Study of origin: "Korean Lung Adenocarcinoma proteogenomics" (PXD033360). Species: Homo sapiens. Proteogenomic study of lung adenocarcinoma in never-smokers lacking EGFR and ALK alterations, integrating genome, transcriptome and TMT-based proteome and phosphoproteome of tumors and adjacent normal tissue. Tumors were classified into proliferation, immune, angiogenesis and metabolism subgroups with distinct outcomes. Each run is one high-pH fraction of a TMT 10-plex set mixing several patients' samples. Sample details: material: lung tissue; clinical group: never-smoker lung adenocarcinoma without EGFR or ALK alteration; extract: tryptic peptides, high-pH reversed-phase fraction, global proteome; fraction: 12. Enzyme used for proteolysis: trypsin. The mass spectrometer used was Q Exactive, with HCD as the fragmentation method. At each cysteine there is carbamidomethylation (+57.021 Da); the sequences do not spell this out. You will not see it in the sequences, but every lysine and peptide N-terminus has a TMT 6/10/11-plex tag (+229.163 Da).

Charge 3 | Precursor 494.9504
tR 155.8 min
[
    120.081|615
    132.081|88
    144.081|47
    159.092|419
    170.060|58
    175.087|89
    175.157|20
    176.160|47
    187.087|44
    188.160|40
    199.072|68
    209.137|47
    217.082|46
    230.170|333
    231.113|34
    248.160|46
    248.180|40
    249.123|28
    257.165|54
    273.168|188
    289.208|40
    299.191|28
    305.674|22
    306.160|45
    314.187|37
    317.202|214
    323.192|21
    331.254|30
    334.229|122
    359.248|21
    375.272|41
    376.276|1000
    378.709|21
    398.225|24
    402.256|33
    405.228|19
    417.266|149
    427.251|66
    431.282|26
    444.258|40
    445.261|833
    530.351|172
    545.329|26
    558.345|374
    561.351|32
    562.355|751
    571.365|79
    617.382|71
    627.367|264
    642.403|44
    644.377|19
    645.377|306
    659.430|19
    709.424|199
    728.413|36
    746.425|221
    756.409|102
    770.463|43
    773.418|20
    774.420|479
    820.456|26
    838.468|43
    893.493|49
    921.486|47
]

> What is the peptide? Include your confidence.
SQLSEFWK, probability 0.99

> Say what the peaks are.
120.081 -> imm(F) | 159.092 -> imm(W) | 199.072 -> internal SE-H2O | 217.082 -> internal SE | 230.170 -> whole tag | 273.168 -> y_2-NH3++ | 289.208 -> a_1 | 317.202 -> b_1 | 359.248 -> y_1-NH3 | 376.276 -> y_1 | 417.266 -> a_2 | 427.251 -> b_2-H2O | 445.261 -> b_2 | 530.351 -> a_3 | 545.329 -> y_2-NH3 | 558.345 -> b_3 | 562.355 -> y_2 | 617.382 -> a_4 | 627.367 -> b_4-H2O | 645.377 -> b_4 | 709.424 -> y_3 | 746.425 -> a_5 | 756.409 -> b_5-H2O | 774.420 -> b_5 | 820.456 -> y_4-H2O | 838.468 -> y_4 | 893.493 -> a_6 | 921.486 -> b_6

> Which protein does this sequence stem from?
Cathepsin E (CTSE, P14091), residues 40 to 47.

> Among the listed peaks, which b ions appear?
b1, b2, b3, b4, b5 and b6.

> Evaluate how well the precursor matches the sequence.
The m/z calculates to 494.9501, so the error is +0.6 ppm.

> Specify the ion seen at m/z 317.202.
mz=317.202; ion=b_1; description=the first residue (S), charge 1+